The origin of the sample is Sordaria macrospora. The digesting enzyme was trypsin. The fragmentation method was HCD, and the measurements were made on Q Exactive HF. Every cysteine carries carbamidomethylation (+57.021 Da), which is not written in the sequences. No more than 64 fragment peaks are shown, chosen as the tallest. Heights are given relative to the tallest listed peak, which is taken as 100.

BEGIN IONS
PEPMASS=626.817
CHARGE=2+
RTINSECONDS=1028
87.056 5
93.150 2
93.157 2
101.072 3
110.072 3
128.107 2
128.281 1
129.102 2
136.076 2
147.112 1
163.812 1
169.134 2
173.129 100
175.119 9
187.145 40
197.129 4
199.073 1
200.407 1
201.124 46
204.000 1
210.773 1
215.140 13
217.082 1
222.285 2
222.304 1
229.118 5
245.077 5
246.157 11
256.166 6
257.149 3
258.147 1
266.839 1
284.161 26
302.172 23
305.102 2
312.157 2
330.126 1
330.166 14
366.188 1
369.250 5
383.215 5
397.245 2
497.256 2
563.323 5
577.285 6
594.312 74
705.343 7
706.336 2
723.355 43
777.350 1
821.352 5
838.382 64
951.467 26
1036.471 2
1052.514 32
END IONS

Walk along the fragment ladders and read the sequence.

For the precursor at m/z 626.817 in charge state 2+, the neutral mass is 1251.619 Da.

With water plus a proton (19.018) as the starting point, the y ladder from the C-terminus reads:
y1 175.119: +156.101 = R
y2 246.157: +71.038 = A
y3 383.215: +137.058 = H
y4 497.256: +114.041 = N
y5 594.312: +97.056 = P
y6 723.355: +129.043 = E
y7 838.382: +115.027 = D
y8 951.467: +113.085 = L/I
y9 1052.514: +101.047 = T
Going from the last y ion to the whole peptide (MH+): 200.11 = a gap that may be L/I + S, or T + V (this step gives no order)

b-ion ladder, read starting at the N-terminus, from a single proton (1.007):
b2 201.124: +200.117 = a gap that may be L/I + S, or T + V (this step gives no order)
b3 302.172: +101.048 = T

Reading, N- to C-terminus: {200.117}TLDEPNHAR (unresolved stretches are given as masses). Any L could be I.

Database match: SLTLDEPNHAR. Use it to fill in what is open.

200.117: SL, 200.116 by calculation
Peptide mass: 1251.621 Da (calculated).

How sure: 99%
Ions assigned: 87.056 [Imm-N] | 110.072 [Imm-H] | 173.129 [a2+] | 175.119 [y1+] | 187.145 [internal LT-CO] | 197.129 [internal LT-H2O] | 201.124 [b2+] | 215.140 [internal LT] | 217.082 [internal DE-CO] | 229.118 [internal LD] | 245.077 [internal DE] | 246.157 [y2+] | 284.161 [b3-H2O+] | 302.172 [b3+] | 312.157 [internal TLD-H2O] | 330.166 [internal TLD] | 366.188 [y3-NH3+] | 383.215 [y3+] | 397.245 [b4-H2O+] | 497.256 [y4+] | 577.285 [y5-NH3+] | 594.312 [y5+] | 705.343 [y6-H2O+] | 723.355 [y6+] | 821.352 [y7-NH3+] | 838.382 [y7+] | 951.467 [y8+] | 1052.514 [y9+]